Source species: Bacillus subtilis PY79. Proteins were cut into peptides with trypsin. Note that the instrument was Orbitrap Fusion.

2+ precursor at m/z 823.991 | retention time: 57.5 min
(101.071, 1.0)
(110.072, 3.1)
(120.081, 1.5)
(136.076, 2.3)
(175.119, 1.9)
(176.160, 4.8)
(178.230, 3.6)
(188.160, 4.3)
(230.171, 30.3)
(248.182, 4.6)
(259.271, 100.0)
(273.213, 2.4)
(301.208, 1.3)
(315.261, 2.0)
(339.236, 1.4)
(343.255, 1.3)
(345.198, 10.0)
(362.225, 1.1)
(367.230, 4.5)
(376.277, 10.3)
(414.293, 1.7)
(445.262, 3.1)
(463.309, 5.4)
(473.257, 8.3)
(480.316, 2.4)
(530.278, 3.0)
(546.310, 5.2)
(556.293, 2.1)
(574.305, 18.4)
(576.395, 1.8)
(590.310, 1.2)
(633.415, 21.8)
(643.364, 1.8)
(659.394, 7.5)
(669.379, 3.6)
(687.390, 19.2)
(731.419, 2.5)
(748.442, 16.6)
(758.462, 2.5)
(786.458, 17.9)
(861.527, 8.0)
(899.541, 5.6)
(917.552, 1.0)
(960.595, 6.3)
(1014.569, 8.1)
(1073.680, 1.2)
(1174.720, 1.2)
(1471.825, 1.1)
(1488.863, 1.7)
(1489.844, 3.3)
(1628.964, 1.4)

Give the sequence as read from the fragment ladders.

The precursor ion (m/z 823.991, charge 2+) has a neutral mass of 1645.967 Da.

Starting from water plus a proton (19.018), the y series reads from the C-terminus:
y1 376.277: +357.259 = K(+229.16)
y2 463.309: +87.032 = S
y3 576.395: +113.086 = L/I
y4 633.415: +57.020 = G
y5 748.442: +115.027 = perhaps D
y6 861.527: +113.085 = L/I
y7 960.595: +99.068 = V
y8 1073.680: +113.085 = L/I
y9 1174.720: +101.040 = T
From: last y ion; to: whole peptide (MH+); difference: 472.25 = a gap, perhaps D + Q, or E + N, or G + W, after taking off the terminal +229.16

Start at 1.007 (a proton) and follow the b series from the N-terminus:
b1 345.198: +344.191 = D with the terminal +229.16
b2 473.257: +128.059 = Q
b3 574.305: +101.048 = T
b4 687.390: +113.085 = L/I
b5 786.458: +99.068 = V
b6 899.541: +113.083 = L/I
b7 1014.569: +115.028 = perhaps D

Sequence with mass gaps: [TMT6plex]-DQTLVL<gap 115.028>GLSK[TMT6plex]. Leu and Ile weigh the same, so both are written L.

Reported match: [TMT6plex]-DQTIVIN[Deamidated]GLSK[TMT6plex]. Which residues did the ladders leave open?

115.028 Da is N[Deamidated], whose residues add up to 115.027.
The peptide's calculated mass is 1645.966 Da.

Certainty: 0.99
What each peak is: 230.171 (tag ion); 633.415 (y4); 687.390 (b4); 574.305 (b3); 786.458 (b5); 748.442 (y5); 376.277 (y1); 345.198 (b1); 473.257 (b2); 1014.569 (b7); 861.527 (y6); 659.394 (a4); 960.595 (y7); 899.541 (b6); 463.309 (y2); 546.310 (a3); 669.379 (b4-18); 445.262 (a2); 758.462 (a5); 731.419 (y5-17); 556.293 (b3-18); 576.395 (y3); 1073.680 (y8); 1174.720 (y9); 101.071 (Imm-Q)